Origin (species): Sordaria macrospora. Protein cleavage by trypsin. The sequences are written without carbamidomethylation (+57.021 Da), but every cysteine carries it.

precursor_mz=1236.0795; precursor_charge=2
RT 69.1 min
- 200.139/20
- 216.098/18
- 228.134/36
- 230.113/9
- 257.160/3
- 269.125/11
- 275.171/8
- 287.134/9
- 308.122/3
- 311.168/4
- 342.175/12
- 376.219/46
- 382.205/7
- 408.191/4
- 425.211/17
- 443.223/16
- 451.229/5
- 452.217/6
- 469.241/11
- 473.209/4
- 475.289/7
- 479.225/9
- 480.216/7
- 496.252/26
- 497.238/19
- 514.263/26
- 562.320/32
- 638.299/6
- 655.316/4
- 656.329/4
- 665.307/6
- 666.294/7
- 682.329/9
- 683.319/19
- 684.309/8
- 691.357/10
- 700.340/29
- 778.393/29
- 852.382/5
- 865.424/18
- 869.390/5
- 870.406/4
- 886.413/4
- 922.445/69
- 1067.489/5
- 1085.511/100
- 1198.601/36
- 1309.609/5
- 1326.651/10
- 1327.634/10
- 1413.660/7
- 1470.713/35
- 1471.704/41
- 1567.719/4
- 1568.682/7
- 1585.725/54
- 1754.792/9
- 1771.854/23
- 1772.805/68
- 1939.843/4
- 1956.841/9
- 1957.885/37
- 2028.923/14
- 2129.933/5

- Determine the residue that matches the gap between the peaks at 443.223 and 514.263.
  gap=71.040; residue=alanine (A); residue mass=71.037

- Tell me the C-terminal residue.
  Lysine, symbol K.

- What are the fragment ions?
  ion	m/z
a2	200.139
int(NT)	216.098
b2	228.134
int(TQ)	230.113
y2-H2O	257.160
int(NTA-H2O)	269.125
y2	275.171
int(NTA)	287.134
int(YGS)	308.122
b3	342.175
y3	376.219
b4-H2O	425.211
b4	443.223
y4	475.289
b5-H2O	496.252
b5-NH3	497.238
b5	514.263
y5	562.320
y12-NH3++	655.316
b6-H2O	682.329
b6-NH3	683.319
y6	691.357
b6	700.340
y7	778.393
y8	865.424
b7-NH3	869.390
b7	886.413
y9	922.445
y10-H2O	1067.489
y10	1085.511
y11	1198.601
y12-NH3	1309.609
y12	1326.651
y14	1470.713
y14 iso1	1471.704
y15-H2O	1567.719
y15-NH3	1568.682
y15	1585.725
y16-NH3	1754.792
y17	1957.885
y18	2028.923

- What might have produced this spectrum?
  NLNTAWWDGSQIYGSSESVTQK (confidence 0.99)

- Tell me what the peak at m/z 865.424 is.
  m/z 865.424 is y8: the last 8 residues (SSESVTQK), charge 1+.